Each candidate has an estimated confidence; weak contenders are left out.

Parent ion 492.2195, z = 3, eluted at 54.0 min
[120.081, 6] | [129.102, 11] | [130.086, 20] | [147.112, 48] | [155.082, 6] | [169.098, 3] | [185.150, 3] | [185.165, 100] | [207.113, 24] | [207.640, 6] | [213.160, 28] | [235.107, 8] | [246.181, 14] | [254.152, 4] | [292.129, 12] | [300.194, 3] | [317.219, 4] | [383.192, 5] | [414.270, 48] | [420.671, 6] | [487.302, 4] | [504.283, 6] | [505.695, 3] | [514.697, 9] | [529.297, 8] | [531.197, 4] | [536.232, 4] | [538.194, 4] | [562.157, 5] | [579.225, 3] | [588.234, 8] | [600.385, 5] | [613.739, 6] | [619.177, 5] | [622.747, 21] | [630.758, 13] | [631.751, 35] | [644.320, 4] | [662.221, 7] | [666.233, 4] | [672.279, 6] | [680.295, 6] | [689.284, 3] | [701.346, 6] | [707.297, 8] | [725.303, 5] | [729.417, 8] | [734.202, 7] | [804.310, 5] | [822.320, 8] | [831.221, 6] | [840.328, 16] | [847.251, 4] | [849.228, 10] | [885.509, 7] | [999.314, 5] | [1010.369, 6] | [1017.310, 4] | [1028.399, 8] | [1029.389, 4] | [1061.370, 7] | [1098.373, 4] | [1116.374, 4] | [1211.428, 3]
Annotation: 147.112 y(1) +K, 246.181 y(2) +V, 317.219 y(3) +A, 414.270 y(4) +P, 207.640 y(4)^2, 529.297 y(5) +D, 644.320 y(6) +D, 701.346 y(7) +G, 840.328 y(8) +D(al), 420.671 y(8)^2, 1028.399 y(10) +GM, 514.697 y(10)^2, 588.234 y(11)^2 +F, 631.751 y(12)^2 +S, 213.160 b(2) +LV, 300.194 b(3) +S, 504.283 b(5) +FG, 1061.370 b(10), 129.102 y(1)-18, 130.086 y(1)-17, 822.320 y(8)-18, 1010.369 y(10)-18, 505.695 y(10)-18^2, 579.225 y(11)-18^2, 622.747 y(12)-18^2, 672.279 y(13)-18^2, 185.165 a(2), 169.098 int(PA), 207.113 int(SF-28), 235.107 int(SF), 292.129 int(SFG), 383.192 int(DPAV), 120.081 imm. F
Ranking:
* LVSFGMDGDDPAVK plus an aluminium ion in place of three protons (+23.958 Da), site not determined	90%
Protein's organism: Schizosaccharomyces pombe
Precursor neutral mass: 1473.637 Da

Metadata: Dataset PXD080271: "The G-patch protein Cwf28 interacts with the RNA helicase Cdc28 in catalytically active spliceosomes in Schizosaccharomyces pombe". Sample source (organism): Schizosaccharomyces pombe. Conditions of this sample: strain: h- cwf28-TAP::KanMX4; genotype: Cwf28 C-terminally TAP-tagged; material: tandem affinity purification eluate from cells; treatment: bait: Cwf28-TAP; medium: YE + 5S, 32 °C; extract: tandem affinity purification, tryptic digest. Proteins were cut into peptides with trypsin. The mass spectrometer used was LTQ Orbitrap Elite, with HCD as the fragmentation method.